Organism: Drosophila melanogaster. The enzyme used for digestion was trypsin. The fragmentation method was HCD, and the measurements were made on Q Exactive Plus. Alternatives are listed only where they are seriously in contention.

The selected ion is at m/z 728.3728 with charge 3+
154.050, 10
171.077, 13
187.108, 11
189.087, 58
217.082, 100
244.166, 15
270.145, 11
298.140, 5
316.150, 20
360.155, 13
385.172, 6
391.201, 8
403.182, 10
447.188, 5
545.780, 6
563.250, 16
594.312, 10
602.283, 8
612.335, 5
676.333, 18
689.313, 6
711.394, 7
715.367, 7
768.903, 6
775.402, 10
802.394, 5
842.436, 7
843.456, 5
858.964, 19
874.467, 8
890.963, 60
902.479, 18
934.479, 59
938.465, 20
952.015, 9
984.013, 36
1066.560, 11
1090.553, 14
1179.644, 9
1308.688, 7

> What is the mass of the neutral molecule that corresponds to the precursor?
Applying (m/z − 1.00728) × 3 yields 2182.097 Da.

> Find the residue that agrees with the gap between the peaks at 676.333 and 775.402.
The separation is 99.069, consistent with valine (V) at residue mass 99.068.

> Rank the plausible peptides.
- SEVSPFDLELKYVLGDM(ox)PK: confident

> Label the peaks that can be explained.
- 187.108: internal VS
- 189.087: a2+
- 217.082: b2+
- 244.166: y2+
- 298.140: b3-H2O+
- 316.150: b3+
- 360.155: internal PFD
- 385.172: b4-H2O+
- 391.201: y3+
- 403.182: b4+
- 447.188: internal SPFD
- 563.250: y5+
- 602.283: internal PFDLE
- 612.335: y6-CH4SO+
- 676.333: y6+
- 711.394: y12++
- 715.367: internal PFDLEL
- 768.903: y13++
- 775.402: y7+
- 842.436: y14++
- 858.964: y15-CH4SO++
- 874.467: y8-CH4SO+
- 890.963: y15++
- 902.479: y16-CH4SO++
- 934.479: y16++
- 938.465: y8+
- 952.015: y17-CH4SO++
- 984.013: y17++
- 1066.560: y9+
- 1179.644: y10+
- 1308.688: y11+

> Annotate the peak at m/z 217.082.
Assignment for m/z 217.082: b2+, i.e. the first 2 residues (SE), charge 1+.